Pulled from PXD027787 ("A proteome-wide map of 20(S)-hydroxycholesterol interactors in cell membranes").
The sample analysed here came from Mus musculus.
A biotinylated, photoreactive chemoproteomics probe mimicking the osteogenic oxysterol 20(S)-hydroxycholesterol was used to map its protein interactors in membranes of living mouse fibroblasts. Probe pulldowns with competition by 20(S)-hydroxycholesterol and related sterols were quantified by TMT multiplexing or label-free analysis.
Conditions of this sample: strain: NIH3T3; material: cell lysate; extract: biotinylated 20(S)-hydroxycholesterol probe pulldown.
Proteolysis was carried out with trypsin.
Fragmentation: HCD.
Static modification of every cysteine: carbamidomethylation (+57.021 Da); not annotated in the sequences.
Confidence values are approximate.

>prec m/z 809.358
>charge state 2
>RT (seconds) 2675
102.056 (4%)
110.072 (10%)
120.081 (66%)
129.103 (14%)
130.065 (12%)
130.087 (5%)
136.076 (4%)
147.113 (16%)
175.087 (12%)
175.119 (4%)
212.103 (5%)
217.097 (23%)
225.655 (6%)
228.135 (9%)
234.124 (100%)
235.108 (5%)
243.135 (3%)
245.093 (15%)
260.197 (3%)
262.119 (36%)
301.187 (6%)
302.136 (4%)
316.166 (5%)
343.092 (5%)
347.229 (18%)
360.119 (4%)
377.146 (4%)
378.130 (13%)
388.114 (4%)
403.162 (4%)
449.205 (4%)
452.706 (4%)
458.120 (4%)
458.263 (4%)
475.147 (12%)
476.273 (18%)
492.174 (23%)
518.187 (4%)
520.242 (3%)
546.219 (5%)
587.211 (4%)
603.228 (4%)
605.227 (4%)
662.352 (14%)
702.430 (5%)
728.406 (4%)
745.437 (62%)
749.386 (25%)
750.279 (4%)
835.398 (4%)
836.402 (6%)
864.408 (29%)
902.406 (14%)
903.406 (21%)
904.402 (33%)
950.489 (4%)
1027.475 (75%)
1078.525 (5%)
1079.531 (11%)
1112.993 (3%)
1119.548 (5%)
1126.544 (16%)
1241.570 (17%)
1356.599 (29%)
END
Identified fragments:
* 147.113 = y1
* 260.197 = y2
* 347.229 = y3
* 476.273 = y4
* 662.352 = y5
* 749.386 = y6
* 864.408 = y7
* 1027.475 = y8
* 1126.544 = y9
* 1241.570 = y10
* 1356.599 = y11
* 262.119 = b2
* 377.146 = b3
* 492.174 = b4
* 129.103 = y1-H2O
* 130.087 = y1-NH3
* 458.263 = y4-H2O
* 245.093 = b2-NH3
* 360.119 = b3-NH3
* 475.147 = b4-NH3
* 234.124 = a2
* 378.130 = internal FDD
* 403.162 = internal SWE
* 518.187 = internal DSWE
* 102.056 = Imm-E
* 120.081 = Imm-F
* 136.076 = Imm-Y
Candidate sequences:
#1 NFDDVYDSWESIK: very strong
Elemental formula: C73H100N16O26
Monoisotopic mass: 1616.6995 Da
Backbone bonds with an ion: 11 of 12
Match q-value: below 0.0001
Protein: Alpha-galactosidase A (Gla, P51569)
Residues: 228-240
Taxon: Mus musculus
Precursor neutral mass: 1616.701 Da